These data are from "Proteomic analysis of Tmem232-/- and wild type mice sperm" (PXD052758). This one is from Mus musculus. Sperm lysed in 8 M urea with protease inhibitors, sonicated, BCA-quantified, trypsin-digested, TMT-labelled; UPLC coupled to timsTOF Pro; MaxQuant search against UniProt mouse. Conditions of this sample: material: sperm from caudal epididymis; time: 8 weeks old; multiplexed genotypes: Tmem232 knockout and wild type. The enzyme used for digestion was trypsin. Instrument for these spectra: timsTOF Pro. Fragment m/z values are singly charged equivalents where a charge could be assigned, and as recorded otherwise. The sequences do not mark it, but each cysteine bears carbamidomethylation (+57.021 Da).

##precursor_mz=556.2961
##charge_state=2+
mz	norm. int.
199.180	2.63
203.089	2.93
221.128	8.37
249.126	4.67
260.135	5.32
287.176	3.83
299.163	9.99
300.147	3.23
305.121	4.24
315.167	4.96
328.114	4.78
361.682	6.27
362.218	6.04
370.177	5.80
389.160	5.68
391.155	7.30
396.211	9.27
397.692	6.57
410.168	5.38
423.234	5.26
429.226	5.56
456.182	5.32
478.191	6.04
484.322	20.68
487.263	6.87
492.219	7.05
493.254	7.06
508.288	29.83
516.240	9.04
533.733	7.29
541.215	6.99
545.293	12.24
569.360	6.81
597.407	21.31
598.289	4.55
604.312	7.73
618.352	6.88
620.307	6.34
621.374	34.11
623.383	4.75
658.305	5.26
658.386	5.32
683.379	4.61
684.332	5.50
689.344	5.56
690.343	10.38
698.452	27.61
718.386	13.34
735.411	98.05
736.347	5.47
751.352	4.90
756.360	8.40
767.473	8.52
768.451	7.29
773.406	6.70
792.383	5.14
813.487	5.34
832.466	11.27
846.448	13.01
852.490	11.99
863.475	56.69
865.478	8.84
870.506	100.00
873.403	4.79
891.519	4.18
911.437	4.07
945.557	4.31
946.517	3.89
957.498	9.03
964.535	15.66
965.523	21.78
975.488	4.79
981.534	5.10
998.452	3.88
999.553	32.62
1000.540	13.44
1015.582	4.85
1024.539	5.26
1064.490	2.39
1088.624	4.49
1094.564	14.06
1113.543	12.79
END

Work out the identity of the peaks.
y4 508.288
y5 621.374
y6 735.411
y7 863.475
y8 964.535
b2 249.126
b5 604.312
y6-NH3 718.386
y7-NH3 846.448
y7-H2O++ 423.234
y8-H2O 946.517
a2 221.128
int(NLS) 315.167

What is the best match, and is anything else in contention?
1) FTQNLSVFR | very high